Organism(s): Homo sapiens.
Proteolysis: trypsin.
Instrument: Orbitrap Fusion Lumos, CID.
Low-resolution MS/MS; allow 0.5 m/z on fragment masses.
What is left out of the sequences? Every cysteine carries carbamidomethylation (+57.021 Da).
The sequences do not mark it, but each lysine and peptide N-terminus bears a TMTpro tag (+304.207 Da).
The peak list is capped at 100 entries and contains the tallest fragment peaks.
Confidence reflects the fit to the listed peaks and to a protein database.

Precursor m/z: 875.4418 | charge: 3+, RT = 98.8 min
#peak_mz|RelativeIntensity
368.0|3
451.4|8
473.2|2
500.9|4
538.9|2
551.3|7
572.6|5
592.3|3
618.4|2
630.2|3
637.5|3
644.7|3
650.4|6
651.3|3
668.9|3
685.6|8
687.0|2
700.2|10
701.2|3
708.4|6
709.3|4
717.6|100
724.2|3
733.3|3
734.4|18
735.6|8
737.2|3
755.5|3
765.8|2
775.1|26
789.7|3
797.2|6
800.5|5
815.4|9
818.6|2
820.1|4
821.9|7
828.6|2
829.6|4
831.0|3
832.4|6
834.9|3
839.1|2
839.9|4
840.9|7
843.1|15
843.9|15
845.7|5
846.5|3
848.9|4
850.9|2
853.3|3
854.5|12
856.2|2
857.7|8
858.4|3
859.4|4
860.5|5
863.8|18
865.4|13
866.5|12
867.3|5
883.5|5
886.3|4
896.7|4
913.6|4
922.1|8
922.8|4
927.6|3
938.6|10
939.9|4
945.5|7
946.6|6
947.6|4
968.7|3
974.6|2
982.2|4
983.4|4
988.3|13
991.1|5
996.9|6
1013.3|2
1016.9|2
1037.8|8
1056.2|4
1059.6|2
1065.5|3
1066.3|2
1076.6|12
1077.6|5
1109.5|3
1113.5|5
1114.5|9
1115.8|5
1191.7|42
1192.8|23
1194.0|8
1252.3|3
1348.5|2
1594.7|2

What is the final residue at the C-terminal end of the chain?
Lysine [K].

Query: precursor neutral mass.
It is 2623.304 Da, since (m/z − 1.00728) × 3 gives that value.

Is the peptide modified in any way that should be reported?
Yes, it carries oxidation on M11.

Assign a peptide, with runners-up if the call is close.
#1 ELADVLMDPPM[Oxidation]DDQPGEK (firm, 99%)

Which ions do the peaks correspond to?
451.4 -> y1; 618.4 -> b3; 637.5 -> y3; 668.9 -> y9 2+; 717.6 -> y10 2+; 733.3 -> b4; 734.4 -> y4; 735.6 -> y4 isotope; 775.1 -> y11 2+; 815.4 -> b12-H2O 2+ or b5-NH3; 832.4 -> b5; 927.6 -> b6-H2O; 945.5 -> b6; 1076.6 -> b7; 1077.6 -> b7 isotope; 1191.7 -> b8; 1192.8 -> b8 isotope

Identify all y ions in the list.
y1, y3, y4, y9, y10 and y11.

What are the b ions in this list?
b3, b4, b5, b6, b7 and b8.

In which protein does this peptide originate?
Rab GTPase-activating protein 1 (RABGAP1, Q9Y3P9), residues 63 to 80.